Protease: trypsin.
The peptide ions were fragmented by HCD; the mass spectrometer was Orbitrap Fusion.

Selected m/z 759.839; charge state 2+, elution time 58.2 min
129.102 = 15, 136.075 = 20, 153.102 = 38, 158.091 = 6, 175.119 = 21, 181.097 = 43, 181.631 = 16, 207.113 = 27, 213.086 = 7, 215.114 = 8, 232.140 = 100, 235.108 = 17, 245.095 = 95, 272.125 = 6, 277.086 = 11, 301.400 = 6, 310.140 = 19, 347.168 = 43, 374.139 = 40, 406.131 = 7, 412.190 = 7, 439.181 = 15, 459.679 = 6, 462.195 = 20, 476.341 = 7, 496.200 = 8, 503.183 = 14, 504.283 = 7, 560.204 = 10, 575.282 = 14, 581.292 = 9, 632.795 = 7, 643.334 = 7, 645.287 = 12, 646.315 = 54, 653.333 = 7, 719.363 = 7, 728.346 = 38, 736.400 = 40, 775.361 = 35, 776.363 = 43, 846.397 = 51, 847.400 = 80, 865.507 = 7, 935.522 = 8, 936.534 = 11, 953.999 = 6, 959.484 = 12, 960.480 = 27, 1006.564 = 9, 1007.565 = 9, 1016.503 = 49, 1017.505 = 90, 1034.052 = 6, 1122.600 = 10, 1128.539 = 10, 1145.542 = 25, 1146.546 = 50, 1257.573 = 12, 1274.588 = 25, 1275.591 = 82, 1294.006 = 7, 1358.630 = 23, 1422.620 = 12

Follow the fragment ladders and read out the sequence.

Charge 2+ and m/z 759.839 put the neutral mass of the precursor at 1517.663 Da.

The y series goes from the C-terminus, and its starting value is water plus a proton (19.018):
y1 175.119: +156.101 = R
y2 232.140: +57.021 = G
y3 347.168: +115.028 = D
y4 462.195: +115.027 = D
y5 575.282: +113.087 = L/I
y6 646.315: +71.033 = A
y7 775.361: +129.046 = E
y8 846.397: +71.036 = A
y9 959.484: +113.087 = L/I
y10 1016.503: +57.019 = G
y11 1145.542: +129.039 = E
y12 1274.588: +129.046 = E
How far from the last y ion to MH+? 244.08 = perhaps D + E, or M(+15.99) + P (order unknown)

b fragments, read from the N-terminus, starting with one proton (1.007):
b2 245.095: +244.088 = perhaps D + E, or M(+15.99) + P (order unknown)
b3 374.139: +129.044 = E
b4 503.183: +129.044 = E
b5 560.204: +57.021 = G

So far the sequence reads (244.088 Da)EEGLAEALDDGR, with masses in place of the unread parts. Mass does not tell L from I, so L stands for either.

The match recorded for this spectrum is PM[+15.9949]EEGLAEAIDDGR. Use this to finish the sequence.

PM[+15.9949] weighs 244.088, for the gap of 244.088.
Total: 1517.667 Da calculated, 1517.663 Da from the precursor.

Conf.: firm, 99%
Labelled peaks:
* 175.119 = y1+ +R
* 232.140 = y2+ +G
* 347.168 = y3+ +D
* 462.195 = y4+ +D
* 575.282 = y5+ +I
* 646.315 = y6+ +A
* 775.361 = y7+ +E
* 846.397 = y8+ +A
* 959.484 = y9+ +L
* 1016.503 = y10+ +G
* 1145.542 = y11+ +E
* 1274.588 = y12+ +E
* 245.095 = b2+ +PM[+15.9949]
* 374.139 = b3+ +E
* 503.183 = b4+ +E
* 560.204 = b5+ +G
* 158.091 = y1-NH3+
* 215.114 = y2-NH3+
* 1257.573 = y12-NH3+
* 181.097 = b2-CH4SO+
* 310.140 = b3-CH4SO+
* 439.181 = b4-CH4SO+
* 272.125 = int(AEA)
* 277.086 = int(M[+15.9949]E)
* 406.131 = int(M[+15.9949]EE)